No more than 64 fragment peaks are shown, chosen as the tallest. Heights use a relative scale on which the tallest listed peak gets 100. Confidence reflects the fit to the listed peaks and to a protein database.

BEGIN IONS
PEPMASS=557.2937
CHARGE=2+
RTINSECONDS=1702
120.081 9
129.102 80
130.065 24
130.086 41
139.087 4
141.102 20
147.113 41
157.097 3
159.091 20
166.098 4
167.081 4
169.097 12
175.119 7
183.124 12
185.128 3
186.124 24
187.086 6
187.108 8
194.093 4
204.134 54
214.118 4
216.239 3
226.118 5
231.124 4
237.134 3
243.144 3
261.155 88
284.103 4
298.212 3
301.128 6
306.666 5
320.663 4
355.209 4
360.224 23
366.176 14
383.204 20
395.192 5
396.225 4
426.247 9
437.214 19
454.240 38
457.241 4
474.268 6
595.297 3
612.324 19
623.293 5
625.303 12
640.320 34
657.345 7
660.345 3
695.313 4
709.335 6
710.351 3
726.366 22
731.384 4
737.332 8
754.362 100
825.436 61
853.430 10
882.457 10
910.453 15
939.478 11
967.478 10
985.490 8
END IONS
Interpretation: (+26)-RAEAWNVGGK [90%]
Intensity explained: 83% | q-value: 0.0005 | Order not fixed by the main ion series: A2-E3
Fragment ions: 147.113: y1 | 204.134: y2 | 261.155: y3 | 360.224: y4 | 474.268: y5 | 660.345: y6 | 731.384: y7 | 183.124: b1 | 383.204: b3 | 454.240: b4 | 640.320: b5 | 320.663: b5++ | 754.362: b6 | 853.430: b7 | 910.453: b8 | 967.478: b9 | 129.102: y1-H2O | 130.086: y1-NH3 | 186.124: y2-H2O | 187.108: y2-NH3 | 243.144: y3-H2O | 457.241: y5-NH3 | 237.134: b2-NH3 | 366.176: b3-NH3 | 437.214: b4-NH3 | 623.293: b5-NH3 | 737.332: b6-NH3 | 355.209: a3 | 426.247: a4 | 612.324: a5 | 726.366: a6 | 825.436: a7 | 882.457: a8 | 939.478: a9 | 157.097: internal-VG | 214.118: internal-NV | 301.128: internal-WN | 159.091: Imm-W

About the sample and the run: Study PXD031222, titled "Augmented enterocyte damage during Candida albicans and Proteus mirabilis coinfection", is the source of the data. The study covers Candida albicans and Proteus mirabilis HI4320. The sample: strain: HI4320; medium: KBM cell culture medium; treatment: none (unconditioned medium); time: 5 h. The enzyme used for digestion was trypsin. Acquired on Q Exactive HF.